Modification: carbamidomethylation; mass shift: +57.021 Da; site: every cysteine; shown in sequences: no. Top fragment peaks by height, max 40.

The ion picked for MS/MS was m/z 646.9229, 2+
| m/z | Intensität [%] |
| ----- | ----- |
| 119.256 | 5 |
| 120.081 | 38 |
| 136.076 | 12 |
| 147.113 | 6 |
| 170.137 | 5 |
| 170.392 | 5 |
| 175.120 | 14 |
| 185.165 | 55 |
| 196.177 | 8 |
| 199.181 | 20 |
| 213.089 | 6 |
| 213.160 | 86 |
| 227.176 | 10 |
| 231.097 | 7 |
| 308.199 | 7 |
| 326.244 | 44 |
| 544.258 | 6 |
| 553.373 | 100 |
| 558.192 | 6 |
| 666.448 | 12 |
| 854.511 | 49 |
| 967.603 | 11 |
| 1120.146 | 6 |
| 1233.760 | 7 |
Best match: VLLIGMLPPIVK
Posterior probability: 0.99
Modified residues: none | Chemical formula: C63H113N13O13S | Calculated monoisotopic mass: 1291.8302 Da | Precursor error: +0.8 ppm | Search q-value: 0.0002 | Taxon: Trypanosoma brucei | Observed mass: 1291.831 Da
Fragment assignments:
147.113: y1
553.373: y5
666.448: y6
854.511: y8
967.603: y9
213.160: b2
326.244: b3
185.165: a2
199.181: int. LL-CO
227.176: int. LL
308.199: int. LPP

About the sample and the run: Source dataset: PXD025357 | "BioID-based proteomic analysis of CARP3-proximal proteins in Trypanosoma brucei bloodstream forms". Sample organism: Trypanosoma brucei. Sample conditions: material: cells; time: bloodstream form. The peptides result from digestion with trypsin. The data come from Q Exactive. Peaks come from MaxQuant's processed lists, in which most multiply charged fragments are given as 1+.